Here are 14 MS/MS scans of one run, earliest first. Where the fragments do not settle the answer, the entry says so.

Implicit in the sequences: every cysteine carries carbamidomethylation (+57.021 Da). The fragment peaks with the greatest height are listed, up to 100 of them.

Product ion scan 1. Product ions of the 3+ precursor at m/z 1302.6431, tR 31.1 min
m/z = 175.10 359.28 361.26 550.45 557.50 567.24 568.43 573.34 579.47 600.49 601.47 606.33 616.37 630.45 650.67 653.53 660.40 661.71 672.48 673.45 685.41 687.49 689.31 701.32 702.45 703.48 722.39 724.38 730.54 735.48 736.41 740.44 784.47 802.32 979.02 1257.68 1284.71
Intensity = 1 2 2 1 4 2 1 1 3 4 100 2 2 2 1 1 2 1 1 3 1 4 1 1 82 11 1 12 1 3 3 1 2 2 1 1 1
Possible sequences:
1) WQDGESVTDEDIQALAGWLKNAHADREIAWRPAR isolated at M+1, 25%
2) ELVSDDFILLSGDDASALDFMQLGGHGVISVTAN[+0.9840]VAAR isolated at M+1, 20%
Neutral mass: 3904.907 Da (M+1 peak)
Interpreted peaks for the leading candidate: 616.37 = b5 | 802.32 = b7

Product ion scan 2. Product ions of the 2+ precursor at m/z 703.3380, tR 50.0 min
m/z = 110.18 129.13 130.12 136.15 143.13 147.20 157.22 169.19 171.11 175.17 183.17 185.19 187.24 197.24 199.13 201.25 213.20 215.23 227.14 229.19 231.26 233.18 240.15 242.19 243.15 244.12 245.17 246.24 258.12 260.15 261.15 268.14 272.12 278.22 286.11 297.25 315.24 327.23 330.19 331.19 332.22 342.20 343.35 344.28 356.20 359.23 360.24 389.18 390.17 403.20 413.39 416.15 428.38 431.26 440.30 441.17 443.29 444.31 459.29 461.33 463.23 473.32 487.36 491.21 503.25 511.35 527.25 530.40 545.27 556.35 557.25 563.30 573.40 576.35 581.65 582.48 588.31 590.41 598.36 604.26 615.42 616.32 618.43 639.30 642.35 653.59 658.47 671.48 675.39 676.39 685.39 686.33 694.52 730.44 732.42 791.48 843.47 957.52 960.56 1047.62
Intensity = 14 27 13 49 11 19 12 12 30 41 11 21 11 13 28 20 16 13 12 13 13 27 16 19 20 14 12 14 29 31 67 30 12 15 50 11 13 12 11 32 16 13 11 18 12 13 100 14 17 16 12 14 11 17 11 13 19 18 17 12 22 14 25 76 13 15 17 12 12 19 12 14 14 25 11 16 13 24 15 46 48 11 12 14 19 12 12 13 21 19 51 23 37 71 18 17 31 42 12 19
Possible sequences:
1) [+26.0157]-DGSYNIDQGVGVR, 85%
Intensity explained: 31%
Bond coverage: 9 of 12
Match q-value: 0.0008
Neutral mass: 1404.661 Da
Interpreted peaks: 175.17 = y1 | 331.19 = y3 | 487.36 = y5 | 615.42 = y6 | 730.44 = y7 | 843.47 = y8 | 957.52 = y9 | 604.26 = y11++ | 199.13 = b2 | 286.11 = b3 | 563.30 = b5 | 598.36 = y6-NH3 | 268.14 = b3-H2O | 431.26 = b4-H2O | 545.27 = b5-H2O | 171.11 = a2 | 258.12 = a3 | 694.52 = parent-H2O++ | 136.15 = Y immonium | 616.32 = y6 13C

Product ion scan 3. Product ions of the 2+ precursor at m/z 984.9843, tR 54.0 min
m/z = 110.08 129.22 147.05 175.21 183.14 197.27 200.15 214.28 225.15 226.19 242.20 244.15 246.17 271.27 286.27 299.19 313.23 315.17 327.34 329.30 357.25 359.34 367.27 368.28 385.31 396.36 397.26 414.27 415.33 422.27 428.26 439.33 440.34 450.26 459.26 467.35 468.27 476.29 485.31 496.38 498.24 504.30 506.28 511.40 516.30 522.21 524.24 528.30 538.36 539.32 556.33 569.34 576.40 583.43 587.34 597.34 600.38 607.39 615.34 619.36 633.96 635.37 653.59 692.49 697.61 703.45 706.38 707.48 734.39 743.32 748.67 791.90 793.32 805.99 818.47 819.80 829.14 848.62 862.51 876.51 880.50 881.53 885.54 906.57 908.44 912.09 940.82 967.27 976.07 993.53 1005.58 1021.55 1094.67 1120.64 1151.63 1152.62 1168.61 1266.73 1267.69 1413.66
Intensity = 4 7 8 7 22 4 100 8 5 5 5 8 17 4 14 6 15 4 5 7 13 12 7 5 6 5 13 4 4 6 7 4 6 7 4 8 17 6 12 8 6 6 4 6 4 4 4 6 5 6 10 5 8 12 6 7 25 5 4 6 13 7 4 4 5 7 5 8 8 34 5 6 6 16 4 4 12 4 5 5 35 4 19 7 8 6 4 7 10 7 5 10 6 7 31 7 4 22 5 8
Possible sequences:
1) AQLGDAFN[+0.9840]GTIHCSHIVK, 99%
Intensity explained: 56%
Bond coverage: 14 of 17
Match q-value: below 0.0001
Neutral mass: 1967.954 Da
Interpreted peaks: 246.17 = y2 | 359.34 = y3 | 496.38 = y4 | 583.43 = y5 | 743.32 = y6 | 880.50 = y7 | 993.53 = y8 | 1094.67 = y9 | 1151.63 = y10 | 576.40 = y10++ | 1266.73 = y11 | 633.96 = y11++ | 1413.66 = y12 | 829.14 = y15++ | 885.54 = y16++ | 200.15 = b2 | 313.23 = b3 | 485.31 = b5 | 556.33 = b6 | 703.45 = b7 | 818.47 = b8 | 805.99 = b15++ | 129.22 = y1-H2O | 183.14 = b2-NH3 | 467.35 = b5-H2O | 468.27 = b5-NH3 | 538.36 = b6-H2O | 539.32 = b6-NH3 | 528.30 = a6 | 976.07 = parent-H2O++ | 110.08 = H immonium | 881.53 = y7 13C | 1152.62 = y10 13C | 1267.69 = y11 13C

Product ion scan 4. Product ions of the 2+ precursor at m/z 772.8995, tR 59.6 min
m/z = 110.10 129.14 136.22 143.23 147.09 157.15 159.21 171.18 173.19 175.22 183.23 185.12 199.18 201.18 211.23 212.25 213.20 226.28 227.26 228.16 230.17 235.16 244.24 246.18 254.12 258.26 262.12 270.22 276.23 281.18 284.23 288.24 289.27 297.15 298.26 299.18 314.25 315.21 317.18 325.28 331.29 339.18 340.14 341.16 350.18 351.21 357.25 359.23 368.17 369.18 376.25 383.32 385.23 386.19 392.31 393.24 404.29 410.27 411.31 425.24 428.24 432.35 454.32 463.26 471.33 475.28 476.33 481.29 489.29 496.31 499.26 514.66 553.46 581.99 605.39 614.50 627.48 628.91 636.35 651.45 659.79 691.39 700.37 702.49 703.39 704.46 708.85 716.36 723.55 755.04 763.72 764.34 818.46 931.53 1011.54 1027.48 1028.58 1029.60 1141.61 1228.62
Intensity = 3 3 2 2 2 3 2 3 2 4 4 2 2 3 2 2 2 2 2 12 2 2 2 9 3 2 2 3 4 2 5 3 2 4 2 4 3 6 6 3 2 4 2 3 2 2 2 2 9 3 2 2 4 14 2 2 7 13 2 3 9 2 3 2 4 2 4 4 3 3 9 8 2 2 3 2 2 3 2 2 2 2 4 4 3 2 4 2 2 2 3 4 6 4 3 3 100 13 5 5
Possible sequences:
1) SSAASIPLNVEAQ[+0.9840]TR, 95%
Intensity explained: 49%
Bond coverage: 9 of 14
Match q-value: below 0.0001
Neutral mass: 1543.784 Da
Interpreted peaks: 276.23 = y2 | 476.33 = y4 | 605.39 = y5 | 818.46 = y7 | 931.53 = y8 | 1028.58 = y9 | 514.66 = y9++ | 1141.61 = y10 | 1228.62 = y11 | 246.18 = b3 | 317.18 = b4 | 404.29 = b5 | 1011.54 = y9-NH3 | 228.16 = b3-H2O | 299.18 = b4-H2O | 386.19 = b5-H2O | 499.26 = b6-H2O | 147.09 = a2 | 489.29 = a6 | 1029.60 = y9 13C

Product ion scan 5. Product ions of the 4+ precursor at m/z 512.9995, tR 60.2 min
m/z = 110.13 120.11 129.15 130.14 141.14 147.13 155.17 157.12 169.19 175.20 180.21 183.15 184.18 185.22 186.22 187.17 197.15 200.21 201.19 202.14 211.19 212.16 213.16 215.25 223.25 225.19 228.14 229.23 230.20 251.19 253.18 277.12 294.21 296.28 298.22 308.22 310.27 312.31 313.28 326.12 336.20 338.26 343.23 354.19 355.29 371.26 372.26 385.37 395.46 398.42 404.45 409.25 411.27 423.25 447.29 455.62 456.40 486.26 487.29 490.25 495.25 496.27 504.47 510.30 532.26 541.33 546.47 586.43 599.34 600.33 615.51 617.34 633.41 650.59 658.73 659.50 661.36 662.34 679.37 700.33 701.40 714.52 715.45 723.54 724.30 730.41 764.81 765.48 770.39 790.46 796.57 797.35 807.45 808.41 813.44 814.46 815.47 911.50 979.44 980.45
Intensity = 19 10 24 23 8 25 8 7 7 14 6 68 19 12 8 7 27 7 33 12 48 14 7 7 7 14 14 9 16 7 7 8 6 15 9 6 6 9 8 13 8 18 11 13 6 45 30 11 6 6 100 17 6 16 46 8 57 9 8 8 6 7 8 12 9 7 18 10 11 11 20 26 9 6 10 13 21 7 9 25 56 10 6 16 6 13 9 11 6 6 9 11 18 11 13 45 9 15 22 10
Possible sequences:
1) LNDLM[+15.9949]ESHIGDIRDFEK isolated at M+1, 99%
Intensity explained: 30%
Bond coverage: 9 of 16
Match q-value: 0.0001
Neutral mass: 2047.969 Da (M+1 peak)
Interpreted peaks: 147.13 = y1 | 423.25 = y3 | 807.45 = y6 | 404.45 = y6++ | 979.44 = y8 | 490.25 = y8++ | 615.51 = y10++ | 723.54 = y12++ | 228.14 = b2 | 343.23 = b3 | 456.40 = b4 | 813.44 = b14++ | 129.15 = y1-H2O | 790.46 = y6-NH3 | 211.19 = b2-NH3 | 326.12 = b3-NH3 | 200.21 = a2 | 110.13 = H immonium | 120.11 = F immonium | 808.41 = y6 13C | 980.45 = y8 13C

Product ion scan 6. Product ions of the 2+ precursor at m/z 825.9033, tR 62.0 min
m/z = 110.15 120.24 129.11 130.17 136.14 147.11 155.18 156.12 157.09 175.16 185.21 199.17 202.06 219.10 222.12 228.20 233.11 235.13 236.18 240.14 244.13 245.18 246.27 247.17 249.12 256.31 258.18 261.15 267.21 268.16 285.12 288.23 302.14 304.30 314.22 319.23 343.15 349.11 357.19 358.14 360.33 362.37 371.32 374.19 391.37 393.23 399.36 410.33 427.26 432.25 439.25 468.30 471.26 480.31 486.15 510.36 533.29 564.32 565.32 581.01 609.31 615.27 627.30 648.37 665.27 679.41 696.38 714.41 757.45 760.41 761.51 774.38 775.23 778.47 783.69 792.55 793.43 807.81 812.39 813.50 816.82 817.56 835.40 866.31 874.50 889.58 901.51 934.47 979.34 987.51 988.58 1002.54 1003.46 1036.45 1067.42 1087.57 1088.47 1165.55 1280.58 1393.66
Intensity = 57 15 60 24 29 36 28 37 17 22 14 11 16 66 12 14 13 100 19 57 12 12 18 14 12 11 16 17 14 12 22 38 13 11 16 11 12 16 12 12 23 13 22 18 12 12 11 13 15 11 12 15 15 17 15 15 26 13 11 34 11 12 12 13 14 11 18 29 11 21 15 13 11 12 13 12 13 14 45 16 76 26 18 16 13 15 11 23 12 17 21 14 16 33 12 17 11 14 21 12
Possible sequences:
1) EKIDEGLW[+31.9898]DTLSGR, 90%
Intensity explained: 22%
Bond coverage: 11 of 13
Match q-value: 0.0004
Neutral mass: 1649.792 Da
Interpreted peaks: 175.16 = y1 | 319.23 = y3 | 432.25 = y4 | 533.29 = y5 | 648.37 = y6 | 866.31 = y7 | 979.34 = y8 | 1036.45 = y9 | 1165.55 = y10 | 1280.58 = y11 | 1393.66 = y12 | 258.18 = b2 | 371.32 = b3 | 486.15 = b4 | 615.27 = b5 | 1003.46 = b8 | 302.14 = y3-NH3 | 240.14 = b2-H2O | 468.30 = b4-H2O | 343.15 = a3 | 816.82 = parent-H2O++

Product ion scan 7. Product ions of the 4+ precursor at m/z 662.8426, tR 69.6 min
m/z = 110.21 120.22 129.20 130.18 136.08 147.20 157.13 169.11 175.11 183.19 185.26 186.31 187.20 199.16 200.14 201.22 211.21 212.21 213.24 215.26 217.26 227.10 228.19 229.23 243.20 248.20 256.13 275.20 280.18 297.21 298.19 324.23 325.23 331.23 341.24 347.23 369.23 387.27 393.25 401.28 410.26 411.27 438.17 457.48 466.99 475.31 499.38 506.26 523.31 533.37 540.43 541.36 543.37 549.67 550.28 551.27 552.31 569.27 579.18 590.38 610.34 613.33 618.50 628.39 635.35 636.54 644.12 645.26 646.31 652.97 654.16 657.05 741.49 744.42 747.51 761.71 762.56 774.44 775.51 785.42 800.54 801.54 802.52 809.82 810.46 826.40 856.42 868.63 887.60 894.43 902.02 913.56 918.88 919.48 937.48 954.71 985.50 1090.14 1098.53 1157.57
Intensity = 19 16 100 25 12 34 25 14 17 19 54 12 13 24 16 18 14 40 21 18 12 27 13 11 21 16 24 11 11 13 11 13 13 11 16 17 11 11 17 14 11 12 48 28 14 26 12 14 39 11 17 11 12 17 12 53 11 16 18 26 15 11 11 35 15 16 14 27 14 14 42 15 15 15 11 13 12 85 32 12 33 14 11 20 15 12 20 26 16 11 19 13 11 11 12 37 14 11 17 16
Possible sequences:
1) KVLESAIANAEHNDGADIDD[-18.0106]LKVTK, 45%
2) KVLESAIANAEHNDGADID[-18.0106]DLKVTK, 40%
The doubt is over which residue is modified.
Neutral mass: 2647.341 Da
Interpreted peaks for the leading candidate: 147.20 = y1 | 248.20 = y2 | 347.23 = y3 | 475.31 = y4 | 800.54 = y7 | 913.56 = y8 | 636.54 = y12++ | 826.40 = y15++ | 551.27 = y15+++ | 918.88 = y17++ | 954.71 = y18++ | 1090.14 = y21++ | 341.24 = b3 | 628.39 = b6 | 741.49 = b7 | 499.38 = b10++ | 868.63 = b17++ | 129.20 = y1-H2O | 211.21 = b2-NH3 | 324.23 = b3-NH3 | 110.21 = H immonium | 801.54 = y7 13C

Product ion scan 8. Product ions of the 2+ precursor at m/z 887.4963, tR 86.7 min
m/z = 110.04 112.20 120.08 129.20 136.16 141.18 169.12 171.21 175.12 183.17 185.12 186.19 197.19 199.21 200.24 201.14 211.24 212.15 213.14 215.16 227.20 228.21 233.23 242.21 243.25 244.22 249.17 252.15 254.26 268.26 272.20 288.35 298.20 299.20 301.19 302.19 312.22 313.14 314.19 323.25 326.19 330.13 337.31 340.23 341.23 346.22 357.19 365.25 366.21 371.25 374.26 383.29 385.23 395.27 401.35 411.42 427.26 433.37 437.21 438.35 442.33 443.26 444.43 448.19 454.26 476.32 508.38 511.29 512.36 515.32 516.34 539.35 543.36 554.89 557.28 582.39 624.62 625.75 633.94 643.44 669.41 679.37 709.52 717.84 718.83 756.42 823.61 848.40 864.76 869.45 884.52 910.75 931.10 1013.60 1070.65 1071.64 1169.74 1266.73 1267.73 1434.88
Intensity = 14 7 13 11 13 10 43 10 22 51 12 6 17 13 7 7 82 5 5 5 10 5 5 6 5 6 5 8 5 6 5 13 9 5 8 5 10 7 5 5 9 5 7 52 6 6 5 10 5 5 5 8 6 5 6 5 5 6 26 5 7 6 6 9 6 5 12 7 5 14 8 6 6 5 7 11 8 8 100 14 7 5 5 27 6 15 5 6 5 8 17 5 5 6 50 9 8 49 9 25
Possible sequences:
1) [+26.0157]-LAEPAPVGEQLQNILR, 90%
Intensity explained: 54%
Bond coverage: 14 of 15
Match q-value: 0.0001
Neutral mass: 1772.978 Da
Interpreted peaks: 175.12 = y1 | 288.35 = y2 | 401.35 = y3 | 515.32 = y4 | 643.44 = y5 | 756.42 = y6 | 884.52 = y7 | 1013.60 = y8 | 1070.65 = y9 | 1169.74 = y10 | 1266.73 = y11 | 633.94 = y11++ | 669.41 = y12++ | 1434.88 = y13 | 717.84 = y13++ | 211.24 = b2 | 340.23 = b3 | 437.21 = b4 | 508.38 = b5 | 383.29 = y3-H2O | 112.20 = a1 | 183.17 = a2 | 312.22 = a3 | 438.35 = b4 13C | 1071.64 = y9 13C | 1267.73 = y11 13C

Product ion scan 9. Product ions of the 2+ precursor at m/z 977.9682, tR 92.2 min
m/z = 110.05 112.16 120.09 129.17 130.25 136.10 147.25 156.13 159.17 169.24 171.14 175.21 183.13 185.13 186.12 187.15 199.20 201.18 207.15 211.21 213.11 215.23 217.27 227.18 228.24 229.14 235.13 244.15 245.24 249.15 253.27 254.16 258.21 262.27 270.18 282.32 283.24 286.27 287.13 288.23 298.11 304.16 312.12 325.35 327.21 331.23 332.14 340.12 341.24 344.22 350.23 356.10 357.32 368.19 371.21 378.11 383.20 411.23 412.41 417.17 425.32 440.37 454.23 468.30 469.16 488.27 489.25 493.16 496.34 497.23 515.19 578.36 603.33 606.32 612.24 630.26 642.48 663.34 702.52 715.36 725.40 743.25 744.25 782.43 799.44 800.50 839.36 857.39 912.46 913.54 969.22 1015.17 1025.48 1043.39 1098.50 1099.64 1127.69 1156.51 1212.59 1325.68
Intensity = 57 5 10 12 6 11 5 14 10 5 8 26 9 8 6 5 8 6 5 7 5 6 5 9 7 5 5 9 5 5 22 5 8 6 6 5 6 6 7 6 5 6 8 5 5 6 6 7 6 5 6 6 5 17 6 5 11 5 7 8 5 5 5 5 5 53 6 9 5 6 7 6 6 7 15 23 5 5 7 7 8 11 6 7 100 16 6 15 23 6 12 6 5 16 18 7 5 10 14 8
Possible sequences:
1) HN[+0.9840]DFDLNWIPVDAIER, 98%
Intensity explained: 54%
Bond coverage: 14 of 15
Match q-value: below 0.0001
Neutral mass: 1953.922 Da
Interpreted peaks: 175.21 = y1 | 304.16 = y2 | 417.17 = y3 | 488.27 = y4 | 603.33 = y5 | 702.52 = y6 | 799.44 = y7 | 912.46 = y8 | 1098.50 = y9 | 1212.59 = y10 | 1325.68 = y11 | 253.27 = b2 | 368.19 = b3 | 515.19 = b4 | 630.26 = b5 | 743.25 = b6 | 857.39 = b7 | 1043.39 = b8 | 1156.51 = b9 | 287.13 = y2-NH3 | 782.43 = y7-NH3 | 235.13 = b2-H2O | 350.23 = b3-H2O | 497.23 = b4-H2O | 612.24 = b5-H2O | 839.36 = b7-H2O | 1025.48 = b8-H2O | 340.12 = a3 | 715.36 = a6 | 969.22 = parent-H2O++ | 120.09 = F immonium | 159.17 = W immonium | 489.25 = y4 13C | 744.25 = b6 13C | 800.50 = y7 13C | 913.54 = y8 13C | 1099.64 = y9 13C

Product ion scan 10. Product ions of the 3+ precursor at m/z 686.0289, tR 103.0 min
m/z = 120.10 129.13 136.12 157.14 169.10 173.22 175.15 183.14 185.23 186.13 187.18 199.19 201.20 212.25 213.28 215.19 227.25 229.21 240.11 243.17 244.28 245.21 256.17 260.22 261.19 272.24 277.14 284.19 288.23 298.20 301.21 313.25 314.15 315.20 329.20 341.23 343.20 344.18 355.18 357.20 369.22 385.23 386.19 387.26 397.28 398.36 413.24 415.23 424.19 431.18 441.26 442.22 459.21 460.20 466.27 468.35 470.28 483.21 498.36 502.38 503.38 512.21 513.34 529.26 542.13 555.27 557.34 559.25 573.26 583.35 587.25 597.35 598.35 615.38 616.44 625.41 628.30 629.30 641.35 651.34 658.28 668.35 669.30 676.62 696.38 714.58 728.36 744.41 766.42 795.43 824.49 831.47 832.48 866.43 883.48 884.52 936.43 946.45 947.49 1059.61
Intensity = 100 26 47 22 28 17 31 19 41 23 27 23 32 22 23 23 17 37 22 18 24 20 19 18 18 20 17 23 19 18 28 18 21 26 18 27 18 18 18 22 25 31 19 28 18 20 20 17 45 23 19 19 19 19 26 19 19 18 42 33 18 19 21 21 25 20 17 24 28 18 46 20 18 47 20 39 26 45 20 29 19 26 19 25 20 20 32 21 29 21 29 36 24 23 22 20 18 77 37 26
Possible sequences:
1) [+26.0157]-TGSLIMVFEVEGAAPAAAPAK, 90%
2) ANDIDVPSALIDSEIDVLR isolated at M+1, 5%
The evidence is split between these peptides.
Intensity explained: 26%
Bond coverage: 11 of 20
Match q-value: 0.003
Neutral mass: 2055.065 Da
Interpreted peaks for the leading candidate: 315.20 = y3 | 229.21 = y5++ | 625.41 = y7 | 696.38 = y8 | 824.49 = y10 | 714.58 = y15++ | 185.23 = b2 | 272.24 = b3 | 385.23 = b4 | 498.36 = b5 | 629.30 = b6 | 728.36 = b7 | 129.13 = y1-H2O | 298.20 = y3-NH3 | 369.22 = y4-NH3 | 946.45 = b20-H2O++ | 157.14 = a2 | 120.10 = F immonium

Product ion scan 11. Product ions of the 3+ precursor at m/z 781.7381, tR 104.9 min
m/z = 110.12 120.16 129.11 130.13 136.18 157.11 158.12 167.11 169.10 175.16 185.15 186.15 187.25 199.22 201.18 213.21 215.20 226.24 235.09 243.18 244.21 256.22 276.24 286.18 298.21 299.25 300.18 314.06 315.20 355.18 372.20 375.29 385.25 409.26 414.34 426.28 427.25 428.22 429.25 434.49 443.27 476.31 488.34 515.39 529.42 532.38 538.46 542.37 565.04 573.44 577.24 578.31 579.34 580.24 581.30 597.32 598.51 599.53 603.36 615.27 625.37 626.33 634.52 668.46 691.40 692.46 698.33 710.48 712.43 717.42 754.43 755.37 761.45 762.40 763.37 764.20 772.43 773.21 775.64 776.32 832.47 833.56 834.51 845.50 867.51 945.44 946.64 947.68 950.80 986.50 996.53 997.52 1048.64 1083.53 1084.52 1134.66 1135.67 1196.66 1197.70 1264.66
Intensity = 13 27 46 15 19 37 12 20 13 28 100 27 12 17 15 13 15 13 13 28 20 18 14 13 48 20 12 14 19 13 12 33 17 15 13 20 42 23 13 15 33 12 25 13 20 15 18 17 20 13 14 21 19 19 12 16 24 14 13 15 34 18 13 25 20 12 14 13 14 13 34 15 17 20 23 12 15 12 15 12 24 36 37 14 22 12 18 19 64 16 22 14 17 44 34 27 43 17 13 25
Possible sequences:
1) KNEAPASFETALSELEHIVTR isolated at M+1, 99%
Intensity explained: 33%
Bond coverage: 16 of 20
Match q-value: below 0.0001
Neutral mass: 2342.192 Da (M+1 peak)
Interpreted peaks: 175.16 = y1 | 276.24 = y2 | 375.29 = y3 | 488.34 = y4 | 625.37 = y5 | 754.43 = y6 | 867.51 = y7 | 996.53 = y8 | 1083.53 = y9 | 1196.66 = y10 | 634.52 = y11++ | 950.80 = y17++ | 986.50 = y18++ | 243.18 = b2 | 372.20 = b3 | 443.27 = b4 | 698.33 = b7 | 845.50 = b8 | 538.46 = b10++ | 157.11 = y1-H2O | 355.18 = b3-NH3 | 215.20 = a2 | 775.64 = parent-H2O+++ | 110.12 = H immonium | 120.16 = F immonium | 626.33 = y5 13C | 755.37 = y6 13C | 997.52 = y8 13C | 1084.52 = y9 13C | 1197.70 = y10 13C

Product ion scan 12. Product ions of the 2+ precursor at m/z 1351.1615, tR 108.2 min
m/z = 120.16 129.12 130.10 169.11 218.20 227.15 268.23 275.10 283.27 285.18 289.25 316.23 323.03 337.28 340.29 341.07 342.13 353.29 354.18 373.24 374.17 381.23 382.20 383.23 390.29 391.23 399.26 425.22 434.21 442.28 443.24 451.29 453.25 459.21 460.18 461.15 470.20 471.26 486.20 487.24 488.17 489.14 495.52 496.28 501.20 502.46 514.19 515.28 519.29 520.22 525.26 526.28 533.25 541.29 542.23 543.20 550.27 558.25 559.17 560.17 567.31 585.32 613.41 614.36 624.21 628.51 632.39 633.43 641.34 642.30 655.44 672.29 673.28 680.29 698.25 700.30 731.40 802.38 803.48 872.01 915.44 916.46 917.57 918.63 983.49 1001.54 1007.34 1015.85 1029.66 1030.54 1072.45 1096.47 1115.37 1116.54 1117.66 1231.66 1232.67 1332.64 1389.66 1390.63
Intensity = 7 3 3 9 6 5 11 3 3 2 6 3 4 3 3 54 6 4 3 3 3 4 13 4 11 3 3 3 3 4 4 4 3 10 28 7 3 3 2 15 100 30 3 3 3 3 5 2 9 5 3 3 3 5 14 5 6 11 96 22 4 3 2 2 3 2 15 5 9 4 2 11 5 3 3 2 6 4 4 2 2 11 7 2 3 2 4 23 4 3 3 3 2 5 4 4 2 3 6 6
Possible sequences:
1) EN[-17.0265]NFALPAVNCVGTDSINAVLETAAK, 45%
2) ENN[-17.0265]FALPAVNCVGTDSINAVLETAAK, 25%
The doubt is over which residue is modified.
Neutral mass: 2700.308 Da
Interpreted peaks for the leading candidate: 218.20 = y2 | 289.25 = y3 | 390.29 = y4 | 519.29 = y5 | 632.39 = y6 | 731.40 = y7 | 802.38 = y8 | 916.46 = y9 | 1029.66 = y10 | 1116.54 = y11 | 1231.66 = y12 | 1332.64 = y13 | 1389.66 = y14 | 1015.85 = y20++ | 227.15 = b2 | 341.07 = b3 | 488.17 = b4 | 559.17 = b5 | 672.29 = b6 | 129.12 = y1-H2O | 130.10 = y1-NH3 | 373.24 = y4-NH3 | 323.03 = b3-H2O | 470.20 = b4-H2O | 541.29 = b5-H2O | 542.23 = b5-NH3 | 460.18 = a4 | 120.16 = F immonium | 391.23 = y4 13C | 489.14 = b4 13C | 543.20 = b5-NH3 13C | 560.17 = b5 13C | 633.43 = y6 13C | 673.28 = b6 13C | 917.57 = y9 13C | 1030.54 = y10 13C | 1117.66 = y11 13C | 1232.67 = y12 13C | 1390.63 = y14 13C

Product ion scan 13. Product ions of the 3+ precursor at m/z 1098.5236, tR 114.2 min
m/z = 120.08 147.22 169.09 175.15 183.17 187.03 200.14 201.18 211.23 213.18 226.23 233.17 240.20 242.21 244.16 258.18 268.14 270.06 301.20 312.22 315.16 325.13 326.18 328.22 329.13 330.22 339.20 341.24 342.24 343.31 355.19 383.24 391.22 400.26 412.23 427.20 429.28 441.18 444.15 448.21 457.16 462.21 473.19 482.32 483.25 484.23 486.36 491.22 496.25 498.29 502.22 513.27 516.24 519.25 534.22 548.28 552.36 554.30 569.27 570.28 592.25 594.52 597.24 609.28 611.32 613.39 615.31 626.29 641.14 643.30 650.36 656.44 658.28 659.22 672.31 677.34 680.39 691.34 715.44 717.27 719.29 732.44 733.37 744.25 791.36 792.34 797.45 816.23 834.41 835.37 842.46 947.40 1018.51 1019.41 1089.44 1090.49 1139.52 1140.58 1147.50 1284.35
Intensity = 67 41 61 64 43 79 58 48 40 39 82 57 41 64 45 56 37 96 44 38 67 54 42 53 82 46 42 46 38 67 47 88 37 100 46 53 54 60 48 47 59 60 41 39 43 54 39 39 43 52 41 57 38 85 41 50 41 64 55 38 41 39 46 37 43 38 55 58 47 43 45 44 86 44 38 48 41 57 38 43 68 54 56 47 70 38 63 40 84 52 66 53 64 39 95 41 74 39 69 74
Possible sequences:
1) APTLPGLFTQINEM[+15.9949]AMDEDIANLNSAASWR isolated at M+1, 40%
2) APTLPGLFTQINEMAM[+15.9949]DEDIANLNSAASWR isolated at M+1, 40%
The doubt is over which residue is modified.
Neutral mass: 3292.549 Da (M+1 peak)
Interpreted peaks for the leading candidate: 175.15 = y1 | 448.21 = y3 | 519.25 = y4 | 677.34 = y6 | 791.36 = y7 | 1018.51 = y9 | 1089.44 = y10 | 169.09 = b2 | 270.06 = b3 | 383.24 = b4 | 650.36 = b7 | 797.45 = b8 | 242.21 = a3 | 120.08 = F immonium | 792.34 = y7 13C | 1019.41 = y9 13C | 1090.49 = y10 13C

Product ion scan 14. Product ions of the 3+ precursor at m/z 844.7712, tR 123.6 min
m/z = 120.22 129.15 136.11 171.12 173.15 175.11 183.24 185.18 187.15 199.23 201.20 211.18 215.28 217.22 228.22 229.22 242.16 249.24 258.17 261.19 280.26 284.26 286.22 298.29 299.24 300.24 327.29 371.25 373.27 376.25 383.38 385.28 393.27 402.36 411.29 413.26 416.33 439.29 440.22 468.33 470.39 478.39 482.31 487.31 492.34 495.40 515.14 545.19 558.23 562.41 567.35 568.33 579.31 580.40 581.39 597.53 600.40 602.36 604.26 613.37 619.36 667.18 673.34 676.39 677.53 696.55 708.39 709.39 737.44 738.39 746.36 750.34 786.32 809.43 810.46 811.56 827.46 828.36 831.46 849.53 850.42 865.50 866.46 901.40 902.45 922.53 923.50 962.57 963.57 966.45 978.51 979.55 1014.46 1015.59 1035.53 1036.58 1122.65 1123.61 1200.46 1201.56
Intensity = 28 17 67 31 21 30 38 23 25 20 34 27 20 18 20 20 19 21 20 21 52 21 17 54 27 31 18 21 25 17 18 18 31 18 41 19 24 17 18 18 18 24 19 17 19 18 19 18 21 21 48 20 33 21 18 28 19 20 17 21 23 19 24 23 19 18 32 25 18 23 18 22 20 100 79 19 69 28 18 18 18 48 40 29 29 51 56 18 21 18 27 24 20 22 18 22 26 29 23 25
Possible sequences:
1) EGASTSAVQNSGNKTTKPPDTSLLK isolated at M+1, 30%
Neutral mass: 2531.292 Da (M+1 peak)
Interpreted peaks: 373.27 = y3 | 676.39 = y6 | 750.34 = y14++ | 1201.56 = y24++ | 258.17 = b3 | 604.26 = b7 | 545.19 = b12++ | 602.36 = b13++ | 1036.58 = b21++ | 129.15 = y1-H2O | 242.16 = y2-H2O | 1014.46 = b11-H2O | 187.15 = b2 or y3++ | 831.46 = b9 or b17++

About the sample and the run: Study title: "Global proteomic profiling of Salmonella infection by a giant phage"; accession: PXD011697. The biological material was derived from Salmonella phage SPN3US. Sample details: material: cells; medium: M9CA medium with glucose. Proteins were digested with trypsin. Mass spectrometer used: Orbitrap Fusion Lumos. MS2 resolution: low (0.5 m/z tolerance).